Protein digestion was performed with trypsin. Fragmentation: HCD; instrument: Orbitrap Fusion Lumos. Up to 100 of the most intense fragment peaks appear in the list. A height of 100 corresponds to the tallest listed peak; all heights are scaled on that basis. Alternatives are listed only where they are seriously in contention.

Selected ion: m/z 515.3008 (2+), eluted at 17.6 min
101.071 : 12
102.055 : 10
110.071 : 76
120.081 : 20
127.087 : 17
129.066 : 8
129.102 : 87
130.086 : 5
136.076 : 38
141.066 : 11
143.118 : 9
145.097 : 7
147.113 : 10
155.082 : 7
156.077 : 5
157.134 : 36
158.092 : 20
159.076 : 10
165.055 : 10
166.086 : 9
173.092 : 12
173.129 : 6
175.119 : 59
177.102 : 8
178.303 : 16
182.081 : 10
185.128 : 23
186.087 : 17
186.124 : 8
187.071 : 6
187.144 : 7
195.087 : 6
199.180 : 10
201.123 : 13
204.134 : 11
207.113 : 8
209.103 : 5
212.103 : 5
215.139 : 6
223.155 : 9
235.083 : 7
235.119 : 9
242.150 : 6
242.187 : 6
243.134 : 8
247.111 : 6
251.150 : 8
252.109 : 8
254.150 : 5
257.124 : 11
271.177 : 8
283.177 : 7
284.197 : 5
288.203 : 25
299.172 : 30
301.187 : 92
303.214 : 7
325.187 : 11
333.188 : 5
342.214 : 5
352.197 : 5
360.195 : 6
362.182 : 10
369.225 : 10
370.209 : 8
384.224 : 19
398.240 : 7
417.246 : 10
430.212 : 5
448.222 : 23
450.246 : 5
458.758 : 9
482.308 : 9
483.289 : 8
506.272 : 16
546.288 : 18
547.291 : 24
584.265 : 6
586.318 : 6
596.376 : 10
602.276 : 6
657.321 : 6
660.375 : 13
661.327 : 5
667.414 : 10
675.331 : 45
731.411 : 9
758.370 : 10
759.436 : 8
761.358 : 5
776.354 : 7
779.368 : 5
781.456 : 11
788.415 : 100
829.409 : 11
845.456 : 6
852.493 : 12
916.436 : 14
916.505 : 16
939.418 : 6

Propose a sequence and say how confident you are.
IKLEEEIR - 99%

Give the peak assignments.
| m/z | ion |
|---|---|
| 175.119 | y1+ |
| 288.203 | y2+ |
| 417.246 | y3+ |
| 546.288 | y4+ |
| 675.331 | y5+ |
| 788.415 | y6+ |
| 916.505 | y7+ |
| 458.758 | y7++ |
| 242.187 | b2+ |
| 158.092 | y1-NH3+ |
| 271.177 | y2-NH3+ |
| 657.321 | y5-H2O+ |
| 450.246 | y7-NH3++ |
| 102.055 | imm. E |
Probable co-eluting peptide: IANAIVM(ox)PGK (2+), giving y1+ 147.113, b2+ 185.128, y2+ 204.134, b3+ 299.172, y3+ 301.187, b4+ 370.209, y4+ 448.222, b5+ 483.289, y5+ 547.291, y6+ 660.375, y7+ 731.411, y8+ 845.456